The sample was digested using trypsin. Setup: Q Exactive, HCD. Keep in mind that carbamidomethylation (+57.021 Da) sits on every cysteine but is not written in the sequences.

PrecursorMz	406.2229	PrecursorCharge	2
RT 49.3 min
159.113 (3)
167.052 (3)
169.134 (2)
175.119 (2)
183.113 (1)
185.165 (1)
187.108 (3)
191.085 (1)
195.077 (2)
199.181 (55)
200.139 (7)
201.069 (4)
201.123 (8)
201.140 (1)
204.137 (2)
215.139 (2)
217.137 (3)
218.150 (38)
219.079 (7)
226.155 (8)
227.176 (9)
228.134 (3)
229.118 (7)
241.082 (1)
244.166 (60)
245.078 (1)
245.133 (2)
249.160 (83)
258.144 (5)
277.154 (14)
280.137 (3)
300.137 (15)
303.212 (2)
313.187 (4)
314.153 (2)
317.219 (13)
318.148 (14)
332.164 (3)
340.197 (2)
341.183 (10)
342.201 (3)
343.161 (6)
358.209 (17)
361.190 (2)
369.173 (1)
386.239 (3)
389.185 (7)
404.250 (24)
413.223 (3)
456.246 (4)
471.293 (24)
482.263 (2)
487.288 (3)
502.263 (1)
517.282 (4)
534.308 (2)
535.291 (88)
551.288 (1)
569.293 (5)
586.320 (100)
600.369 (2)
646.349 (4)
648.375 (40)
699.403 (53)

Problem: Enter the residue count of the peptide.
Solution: Residue count: 7.

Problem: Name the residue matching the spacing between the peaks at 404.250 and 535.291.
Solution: Observed 131.041, residue mass 131.040, matched to methionine (M).

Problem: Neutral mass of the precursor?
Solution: In daltons, 810.431, from (m/z − 1.00728) × 2.

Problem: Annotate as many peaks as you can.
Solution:
y5 535.291
a2 249.160
y6 648.375
y2 218.150
y4 404.250
internal MSV-H2O 300.137
b2 277.154
internal MSV 318.148
y3 317.219
y2-NH3 201.123
internal MSVA 389.185
y2-H2O 200.139
internal SVA 258.144
y5-H2O 517.282
y4-H2O 386.239
internal LMS 332.164
internal LMS-H2O 314.153

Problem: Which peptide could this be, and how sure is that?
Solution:
#1 YLMSVAK (0.99)
Further peaks fit a co-eluting peptide: IIDINPK, charge 2, m/z 406.75; its peaks: b2 227.176, y2 244.166, b3 342.201, y3 358.209, y4 471.293, y5 586.320, y6 699.403